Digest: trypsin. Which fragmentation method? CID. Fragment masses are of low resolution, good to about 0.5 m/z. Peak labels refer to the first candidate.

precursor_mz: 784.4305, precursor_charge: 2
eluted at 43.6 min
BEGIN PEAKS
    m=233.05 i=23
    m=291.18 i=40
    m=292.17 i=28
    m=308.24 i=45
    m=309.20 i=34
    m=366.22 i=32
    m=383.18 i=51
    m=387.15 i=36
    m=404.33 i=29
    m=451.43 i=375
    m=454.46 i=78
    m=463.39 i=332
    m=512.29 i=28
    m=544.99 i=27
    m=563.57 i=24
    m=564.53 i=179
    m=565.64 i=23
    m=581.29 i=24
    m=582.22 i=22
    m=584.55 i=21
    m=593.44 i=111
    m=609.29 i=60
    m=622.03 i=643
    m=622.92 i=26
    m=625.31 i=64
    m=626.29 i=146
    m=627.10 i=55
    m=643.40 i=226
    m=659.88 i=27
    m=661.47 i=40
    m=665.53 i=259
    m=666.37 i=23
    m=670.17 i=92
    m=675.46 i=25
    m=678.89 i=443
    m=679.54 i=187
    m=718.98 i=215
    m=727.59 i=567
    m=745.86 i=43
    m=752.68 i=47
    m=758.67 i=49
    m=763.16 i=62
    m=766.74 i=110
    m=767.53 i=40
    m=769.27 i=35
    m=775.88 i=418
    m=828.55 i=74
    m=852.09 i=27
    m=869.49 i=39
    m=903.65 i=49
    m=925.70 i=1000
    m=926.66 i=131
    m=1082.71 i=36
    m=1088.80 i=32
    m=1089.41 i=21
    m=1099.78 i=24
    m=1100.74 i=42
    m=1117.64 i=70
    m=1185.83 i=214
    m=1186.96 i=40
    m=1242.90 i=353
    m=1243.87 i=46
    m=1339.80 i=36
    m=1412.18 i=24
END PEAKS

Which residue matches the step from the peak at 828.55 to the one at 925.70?
The separation is 97.15, consistent with proline (P) at residue mass 97.05.

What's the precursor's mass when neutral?
1566.846 Da, found by subtracting 1.00728 from the m/z and multiplying the difference by 2.

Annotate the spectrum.
451.43 (y1); 564.53 (y2); 665.53 (y3); 828.55 (y4); 925.70 (y5); 463.39 (y5^2); 1088.80 (y6); 544.99 (y6^2); 1185.83 (y7); 593.44 (y7^2); 1242.90 (y8); 622.03 (y8^2); 678.89 (y9^2); 727.59 (y10^2); 383.18 (b4); 643.40 (b6); 903.65 (b8); 1117.64 (b10); 1339.80 (y9-17); 670.17 (y9-18^2); 308.24 (b3-18); 366.22 (b4-17); 625.31 (b6-18); 626.29 (b6-17); 1099.78 (b10-18); 1100.74 (b10-17); 775.88 (precursor-18^2); 565.64 (y2 M+1); 627.10 (b6-17 M+1); 666.37 (y3 M+1); 926.66 (y5 M+1); 1186.96 (y7 M+1); 1243.87 (y8 M+1)

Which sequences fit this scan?
NPNGPYPYTLK(+304.21) [0.99]

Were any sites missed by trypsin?
None were missed.